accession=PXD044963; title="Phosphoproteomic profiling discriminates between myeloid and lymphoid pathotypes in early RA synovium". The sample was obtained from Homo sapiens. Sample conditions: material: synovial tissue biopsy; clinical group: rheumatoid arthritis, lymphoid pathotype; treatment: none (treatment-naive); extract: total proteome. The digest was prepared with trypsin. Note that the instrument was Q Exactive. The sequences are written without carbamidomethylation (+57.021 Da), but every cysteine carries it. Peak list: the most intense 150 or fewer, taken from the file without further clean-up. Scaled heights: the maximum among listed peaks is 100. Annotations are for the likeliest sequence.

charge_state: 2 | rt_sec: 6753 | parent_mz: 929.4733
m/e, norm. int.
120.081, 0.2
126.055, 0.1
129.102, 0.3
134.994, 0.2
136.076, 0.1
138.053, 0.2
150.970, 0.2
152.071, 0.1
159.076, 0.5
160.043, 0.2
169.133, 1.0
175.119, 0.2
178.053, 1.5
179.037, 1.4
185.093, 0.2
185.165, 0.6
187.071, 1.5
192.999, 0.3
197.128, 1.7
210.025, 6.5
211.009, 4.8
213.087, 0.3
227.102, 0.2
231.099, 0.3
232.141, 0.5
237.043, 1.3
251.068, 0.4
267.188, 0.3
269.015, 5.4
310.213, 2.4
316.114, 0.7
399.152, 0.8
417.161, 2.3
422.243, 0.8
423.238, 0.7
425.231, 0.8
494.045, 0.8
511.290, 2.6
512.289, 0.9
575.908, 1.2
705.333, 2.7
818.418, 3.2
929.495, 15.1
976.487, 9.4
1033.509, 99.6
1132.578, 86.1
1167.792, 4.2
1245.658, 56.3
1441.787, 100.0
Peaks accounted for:
175.12,y1 +R
232.14,y2 +G
705.33,y6
818.42,y7 +L
976.49,y9 +SA
1033.51,y10 +G
1132.58,y11 +V
1245.66,y12 +I
1441.79,y14 +PV
187.07,b2 +GE
316.11,b3 +E
417.16,b4 +T
399.15,b4-H2O
159.08,a2
169.13,int(PV-CO)
197.13,int(PV)
213.09,int(ET-H2O)
231.10,int(ET)
310.21,int(PVI)
Putative peptide: GEETPVIVGSALCALEGR 90%
PTMs: only the fixed ones | Precursor mass error: +1.0 ppm | Matched intensity: 88% | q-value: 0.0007 | From protein: Elongation factor Tu, mitochondrial (TUFM, P49411) | Location: 213-230 | Organism: Homo sapiens | Residues whose order the peaks leave open: G1-E2, P5-V6, S10-A11, C13-E16